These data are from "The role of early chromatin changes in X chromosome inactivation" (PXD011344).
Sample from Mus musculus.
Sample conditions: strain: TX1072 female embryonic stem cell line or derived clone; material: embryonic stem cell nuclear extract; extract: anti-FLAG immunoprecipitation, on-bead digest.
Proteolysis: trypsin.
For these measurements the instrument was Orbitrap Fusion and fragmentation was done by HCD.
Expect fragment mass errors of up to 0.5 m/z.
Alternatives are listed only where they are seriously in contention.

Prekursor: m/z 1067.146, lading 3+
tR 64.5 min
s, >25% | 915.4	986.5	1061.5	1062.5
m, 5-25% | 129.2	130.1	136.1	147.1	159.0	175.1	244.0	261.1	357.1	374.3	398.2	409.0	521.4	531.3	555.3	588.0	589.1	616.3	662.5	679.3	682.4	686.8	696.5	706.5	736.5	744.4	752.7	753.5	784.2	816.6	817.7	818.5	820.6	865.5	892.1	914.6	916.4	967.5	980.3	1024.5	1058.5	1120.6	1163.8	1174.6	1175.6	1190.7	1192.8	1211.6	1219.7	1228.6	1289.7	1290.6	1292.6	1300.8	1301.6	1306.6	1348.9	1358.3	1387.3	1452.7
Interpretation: GADPSGDSEGHEQGFYLYDLGSTHGTFLNK
Est. probability: 0.99
Modifications: none | Molecular formula: C140H199N37O50 | Calculated monoisotopic mass: 3198.4167 Da | Explained intensity: 55% | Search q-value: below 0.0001 | Taxon: Mus musculus
Explained peaks: 129.2 -> b2 | 136.1 -> Y immonium | 147.1 -> y1 | 244.0 -> b3 | 261.1 -> y2 | 357.1 -> y3-NH3 | 374.3 -> y3 | 521.4 -> y4 | 531.3 -> y10^2 | 588.0 -> y11^2 | 679.3 -> y6 | 736.5 -> b15^2 | 816.6 -> y7 | 967.5 -> y17^2 | 986.5 -> y27^3 or y9-H2O | 1024.5 -> y28^3 | 1061.5 -> y10 | 1062.5 -> y10 13C | 1174.6 -> y11 | 1175.6 -> y11 13C | 1192.8 -> y21^2 or b23^2 | 1289.7 -> y12 or b25^2 | 1300.8 -> y23^2 | 1306.6 -> b14-H2O | 1358.3 -> y24^2 | 1452.7 -> y13